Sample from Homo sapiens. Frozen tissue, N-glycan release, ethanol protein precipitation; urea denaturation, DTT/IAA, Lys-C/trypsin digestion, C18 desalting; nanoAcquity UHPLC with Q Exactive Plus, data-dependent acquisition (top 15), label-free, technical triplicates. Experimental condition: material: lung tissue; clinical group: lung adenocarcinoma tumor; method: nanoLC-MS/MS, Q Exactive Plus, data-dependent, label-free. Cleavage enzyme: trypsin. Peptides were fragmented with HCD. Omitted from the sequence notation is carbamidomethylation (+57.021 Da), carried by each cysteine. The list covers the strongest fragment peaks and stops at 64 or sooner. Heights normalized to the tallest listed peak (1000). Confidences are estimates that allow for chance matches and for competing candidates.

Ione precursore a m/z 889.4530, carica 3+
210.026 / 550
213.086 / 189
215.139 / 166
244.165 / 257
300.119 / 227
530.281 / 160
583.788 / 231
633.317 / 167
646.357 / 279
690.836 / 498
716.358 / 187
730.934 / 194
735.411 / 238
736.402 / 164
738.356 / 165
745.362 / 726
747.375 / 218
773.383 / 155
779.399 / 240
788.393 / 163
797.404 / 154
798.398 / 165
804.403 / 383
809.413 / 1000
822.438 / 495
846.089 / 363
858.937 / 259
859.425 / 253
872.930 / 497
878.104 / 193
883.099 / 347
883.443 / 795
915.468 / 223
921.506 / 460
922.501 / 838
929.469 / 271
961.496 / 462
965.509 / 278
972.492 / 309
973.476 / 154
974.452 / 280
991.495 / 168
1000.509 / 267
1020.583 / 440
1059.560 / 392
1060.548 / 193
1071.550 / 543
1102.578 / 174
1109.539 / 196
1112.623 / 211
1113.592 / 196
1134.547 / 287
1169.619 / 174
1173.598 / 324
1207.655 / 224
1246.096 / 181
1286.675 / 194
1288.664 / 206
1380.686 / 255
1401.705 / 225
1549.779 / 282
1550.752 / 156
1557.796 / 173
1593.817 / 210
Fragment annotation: 215.139: internal-TL | 530.281: y9^2+ | 583.788: b12^2+ | 633.317: b13^2+ | 646.357: y6 | 690.836: b14^2+ | 745.362: b7 | 747.375: b15^2+ | 779.399: y14^2+ | 804.403: b16^2+ | 809.413: y7 | 872.930: b17^2+ | 883.443: parent-H2O^3+ | 915.468: b9 | 922.501: y8 | 929.469: b18^2+ | 961.496: y18^2+ | 972.492: b10 | 1059.560: y9 | 1109.539: b11 | 1134.547: y21-NH3^2+ | 1173.598: y10 | 1286.675: y11 | 1380.686: b14 | 1401.705: y12 | 1557.796: y14
Peptide candidates:
- RGPAFTN(deam)GLGHGVDLNHIYGETLAR - confident
PTMs: deamidation on N7; Molecular formula: C117H180N36O36; Calculated monoisotopic mass: 2665.3361 Da; Mass error: +0.4 ppm; Matched intensity: 50%; Protein match: Prostaglandin G/H synthase 2 (PTGS2, P35354); Taxon: Homo sapiens; Precursor neutral mass: 2665.337 Da; Residues the ladder does not order: R1-N7, G8-L9, G20-R25